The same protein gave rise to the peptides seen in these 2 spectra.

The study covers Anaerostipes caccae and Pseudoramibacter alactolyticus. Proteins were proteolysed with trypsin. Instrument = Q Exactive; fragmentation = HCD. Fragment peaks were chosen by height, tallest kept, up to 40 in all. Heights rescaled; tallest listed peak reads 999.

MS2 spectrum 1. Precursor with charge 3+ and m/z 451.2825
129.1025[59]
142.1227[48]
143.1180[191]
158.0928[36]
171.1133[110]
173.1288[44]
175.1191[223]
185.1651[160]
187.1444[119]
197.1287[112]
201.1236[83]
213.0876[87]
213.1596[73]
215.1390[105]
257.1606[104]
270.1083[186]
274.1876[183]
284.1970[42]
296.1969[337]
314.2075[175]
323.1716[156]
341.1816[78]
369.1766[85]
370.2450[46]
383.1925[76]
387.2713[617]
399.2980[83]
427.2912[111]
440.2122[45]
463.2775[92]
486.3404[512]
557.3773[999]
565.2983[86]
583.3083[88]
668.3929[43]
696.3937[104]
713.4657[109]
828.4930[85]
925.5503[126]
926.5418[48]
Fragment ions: y1 (175.1191); y2 (274.1876); y3 (387.2713); y4 (486.3404); y5 (557.3773); y7 (713.4657); y8 (828.4930); y9 (925.5503); y9^2+ (463.2775); b2 (215.1390); b3 (314.2075); b4 (427.2912); b7 (696.3937); y1-NH3 (158.0928); y2-NH3 (257.1606); y3-NH3 (370.2450); b2-H2O (197.1287); b3-H2O (296.1969); a2 (187.1444); a4 (399.2980); internal VA-CO (143.1180); internal VA (171.1133); internal TV-CO (173.1288); internal VI-CO (185.1651); internal TV (201.1236); internal PD (213.0876); internal VI (213.1596); internal PDG (270.1083); internal AVI (284.1970); internal PDGV (369.1766); internal IPDG (383.1925); internal PDGVA (440.2122)
Best match: ITVIPDGVAVIVR [99%]

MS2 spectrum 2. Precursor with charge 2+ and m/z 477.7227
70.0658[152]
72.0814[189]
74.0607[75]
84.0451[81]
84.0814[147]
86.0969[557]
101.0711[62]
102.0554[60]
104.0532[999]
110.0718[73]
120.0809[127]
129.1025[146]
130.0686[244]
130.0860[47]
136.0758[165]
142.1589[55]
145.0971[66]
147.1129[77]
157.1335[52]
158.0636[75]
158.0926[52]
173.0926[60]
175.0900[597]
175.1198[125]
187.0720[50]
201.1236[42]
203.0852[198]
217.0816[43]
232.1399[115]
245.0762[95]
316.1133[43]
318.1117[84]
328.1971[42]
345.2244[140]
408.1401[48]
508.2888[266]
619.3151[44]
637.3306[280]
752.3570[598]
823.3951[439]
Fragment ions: y1 (175.1198); y2 (232.1399); y3 (345.2244); y4 (508.2888); y5 (637.3306); y6 (752.3570); y7 (823.3951); b2 (203.0852); b3 (318.1117); y1-NH3 (158.0926); y3-NH3 (328.1971); y5-H2O (619.3151); a2 (175.0900); internal AD (187.0720); internal DE-CO (217.0816); internal DE (245.0762); internal ADE (316.1133); internal DEY (408.1401); imm. E-H2O (84.0451); imm. L/I (86.0969); imm. E (102.0554); imm. M (104.0532); imm. Y (136.0758)
Best match: MADEYLGR [99%]

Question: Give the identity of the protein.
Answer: Uncharacterized protein (ANACAC_01344, B0MCQ2, Anaerostipes caccae).

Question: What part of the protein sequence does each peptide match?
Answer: MADEYLGR (402-409), ITVIPDGVAVIVR (414-426).

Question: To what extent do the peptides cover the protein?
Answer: The coverage comes to 21 of 429 residues, or 5%.